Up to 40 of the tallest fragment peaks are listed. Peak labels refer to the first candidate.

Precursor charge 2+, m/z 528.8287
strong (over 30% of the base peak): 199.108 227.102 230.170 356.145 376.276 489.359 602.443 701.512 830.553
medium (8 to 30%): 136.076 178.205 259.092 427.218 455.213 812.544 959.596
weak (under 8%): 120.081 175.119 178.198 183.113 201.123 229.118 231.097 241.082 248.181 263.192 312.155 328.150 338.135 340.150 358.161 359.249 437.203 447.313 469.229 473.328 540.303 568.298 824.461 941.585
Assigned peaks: 376.28 y1 | 489.36 y2 | 701.51 y4 | 830.55 y5 | 227.10 b2 | 356.15 b3 | 469.23 b4 | 568.30 b5 | 359.25 y1-NH3 | 812.54 y5-H2O | 338.14 b3-H2O | 199.11 a2 | 328.15 a3 | 540.30 a5 | 230.17 intact tag
ID: [+42.0106]-PSEIVLK[+229.1629]
Match confidence: 40%
Lower-ranked matches: [+42.0106]-PSEILVK[+229.1629] (35%)
Measured neutral mass: 1055.643 Da

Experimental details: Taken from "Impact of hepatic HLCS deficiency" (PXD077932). The analysed material came from Mus musculus. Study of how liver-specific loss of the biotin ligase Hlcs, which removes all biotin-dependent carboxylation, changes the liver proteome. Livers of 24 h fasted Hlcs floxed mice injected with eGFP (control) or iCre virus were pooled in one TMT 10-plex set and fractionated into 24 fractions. Sample conditions: run type: fraction series; material: liver; genotype: Hlcs floxed; time: 24 h fasted; tmt mix: eGFP-injected control and iCre-injected Hlcs liver knockout; fraction: 24. Protein cleavage by trypsin. The mass spectrometer used was Orbitrap Fusion Lumos, with HCD as the fragmentation method.